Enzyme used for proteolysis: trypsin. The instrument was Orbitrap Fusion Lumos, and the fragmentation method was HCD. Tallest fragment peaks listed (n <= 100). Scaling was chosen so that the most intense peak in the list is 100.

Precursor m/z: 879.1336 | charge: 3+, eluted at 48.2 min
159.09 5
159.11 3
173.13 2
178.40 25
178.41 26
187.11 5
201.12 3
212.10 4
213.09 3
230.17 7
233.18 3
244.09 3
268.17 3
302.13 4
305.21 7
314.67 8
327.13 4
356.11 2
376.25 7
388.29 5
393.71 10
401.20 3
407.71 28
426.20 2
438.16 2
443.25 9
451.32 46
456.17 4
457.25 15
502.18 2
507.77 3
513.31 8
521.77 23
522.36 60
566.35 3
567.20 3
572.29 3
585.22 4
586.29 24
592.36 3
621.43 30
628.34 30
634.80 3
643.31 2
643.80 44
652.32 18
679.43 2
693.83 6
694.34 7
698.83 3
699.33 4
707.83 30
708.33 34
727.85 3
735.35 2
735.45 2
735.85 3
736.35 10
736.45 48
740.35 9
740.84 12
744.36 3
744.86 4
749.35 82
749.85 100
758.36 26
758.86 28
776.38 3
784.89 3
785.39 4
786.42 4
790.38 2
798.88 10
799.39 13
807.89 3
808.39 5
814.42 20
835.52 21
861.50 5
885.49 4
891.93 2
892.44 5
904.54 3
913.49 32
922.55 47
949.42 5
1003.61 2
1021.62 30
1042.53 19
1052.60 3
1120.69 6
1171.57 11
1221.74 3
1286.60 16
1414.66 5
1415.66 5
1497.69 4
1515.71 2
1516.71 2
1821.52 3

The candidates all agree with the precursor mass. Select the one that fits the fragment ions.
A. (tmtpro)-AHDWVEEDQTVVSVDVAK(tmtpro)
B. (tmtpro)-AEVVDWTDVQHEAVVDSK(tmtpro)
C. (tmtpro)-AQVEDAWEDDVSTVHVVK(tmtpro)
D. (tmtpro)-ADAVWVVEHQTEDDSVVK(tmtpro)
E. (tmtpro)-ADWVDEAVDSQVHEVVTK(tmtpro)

A, (tmtpro)-AHDWVEEDQTVVSVDVAK(tmtpro).

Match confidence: near certain
Peak annotations:
| m/z | ion |
|---|---|
| 451.32 | y1 |
| 522.36 | y2 |
| 621.43 | y3 |
| 736.45 | y4 |
| 835.52 | y5 |
| 922.55 | y6 |
| 1021.62 | y7 |
| 1120.69 | y8 |
| 1221.74 | y9 |
| 376.25 | b1 |
| 513.31 | b2 |
| 628.34 | b3 |
| 314.67 | b3++ |
| 814.42 | b4 |
| 407.71 | b4++ |
| 913.49 | b5 |
| 457.25 | b5++ |
| 1042.53 | b6 |
| 521.77 | b6++ |
| 1171.57 | b7 |
| 586.29 | b7++ |
| 1286.60 | b8 |
| 643.80 | b8++ |
| 1414.66 | b9 |
| 707.83 | b9++ |
| 1515.71 | b10 |
| 758.36 | b10++ |
| 807.89 | b11++ |
| 904.54 | y6-H2O |
| 1003.61 | y7-H2O |
| 634.80 | b8-H2O++ |
| 698.83 | b9-H2O++ |
| 1497.69 | b10-H2O |
| 749.35 | b10-H2O++ |
| 798.88 | b11-H2O++ |
| 891.93 | b13-H2O++ |
| 892.44 | b13-NH3++ |
| 786.42 | a4 |
| 885.49 | a5 |
| 159.11 | int. VS-CO |
| 173.13 | int. TV-CO |
| 187.11 | int. VS |
| 201.12 | int. TV |
| 244.09 | int. DQ |
| 302.13 | int. SVD |
| 401.20 | int. VSVD |
| 502.18 | int. EEDQ |
| 159.09 | W immonium |
| 305.21 | cleaved tag |
| 699.33 | b9-H2O++ isotope |
| 708.33 | b9++ isotope |
| 749.85 | b10-H2O++ isotope |
| 758.86 | b10++ isotope |
| 799.39 | b11-H2O++ isotope |
| 808.39 | b11++ isotope |
| 1415.66 | b9 isotope |
| 1516.71 | b10 isotope |